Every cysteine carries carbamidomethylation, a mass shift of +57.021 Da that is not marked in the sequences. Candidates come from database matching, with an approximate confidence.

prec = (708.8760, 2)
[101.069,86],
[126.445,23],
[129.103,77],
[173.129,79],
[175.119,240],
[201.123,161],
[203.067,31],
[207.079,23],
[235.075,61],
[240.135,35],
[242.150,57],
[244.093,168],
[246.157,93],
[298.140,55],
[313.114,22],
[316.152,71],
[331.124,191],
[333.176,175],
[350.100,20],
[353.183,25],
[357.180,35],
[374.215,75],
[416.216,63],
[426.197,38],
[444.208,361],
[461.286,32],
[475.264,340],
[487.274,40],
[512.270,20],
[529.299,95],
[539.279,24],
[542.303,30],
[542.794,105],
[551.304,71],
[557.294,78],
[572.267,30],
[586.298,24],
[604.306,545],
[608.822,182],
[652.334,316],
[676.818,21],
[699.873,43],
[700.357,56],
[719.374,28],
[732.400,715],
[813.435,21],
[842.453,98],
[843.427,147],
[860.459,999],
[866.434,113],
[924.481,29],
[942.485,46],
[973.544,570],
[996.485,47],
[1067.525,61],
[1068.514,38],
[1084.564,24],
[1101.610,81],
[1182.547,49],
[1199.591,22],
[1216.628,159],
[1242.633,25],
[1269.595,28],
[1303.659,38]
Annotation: 173.129 is a2, 175.119 is y1, 201.123 is b2, 203.067 is int. SD, 242.150 is int. QL, 244.093 is int. DQ, 246.157 is y2, 298.140 is b3-H2O, 313.114 is int. SDQ-H2O, 316.152 is b3, 331.124 is int. SDQ, 357.180 is int. DQL, 374.215 is y3, 416.216 is a4, 426.197 is b4-H2O, 444.208 is b4, 475.264 is y4, 487.274 is y8 2+, 529.299 is a5, 539.279 is b5-H2O, 542.303 is y9-H2O 2+, 542.794 is y9-NH3 2+, 551.304 is y9 2+, 557.294 is b5, 586.298 is b10 2+, 604.306 is y5, 608.822 is y10 2+, 652.334 is y11 2+, 699.873 is precursor-H2O 2+, 700.357 is precursor-NH3 2+, 732.400 is y6, 842.453 is y7-H2O, 843.427 is y7-NH3, 860.459 is y7, 924.481 is b8-H2O, 942.485 is b8, 973.544 is y8, 1101.610 is y9, 1199.591 is y10-NH3, 1216.628 is y10, 1242.633 is b11, 1303.659 is y11
Matches: {"ISDQLQKETQAR": 0.99}
Modifications: none; Precursor error: +0.4 ppm; Explained intensity: 86%; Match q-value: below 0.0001; From protein: Mitochondrial import inner membrane translocase subunit (SMACR_00208, A0A8S9A762); Taxon: Sordaria macrospora; Order not shown by the fragments: none

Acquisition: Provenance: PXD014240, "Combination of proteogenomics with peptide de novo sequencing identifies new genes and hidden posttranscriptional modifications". The biological material was derived from Sordaria macrospora. Sample conditions: strain: R19027 (wild type); genotype: wild type; genome: PRJNA391581; material: mycelium; time: 7 days; medium: BMM liquid medium; method: trypsin digestion, pH 8. Digestion enzyme: trypsin.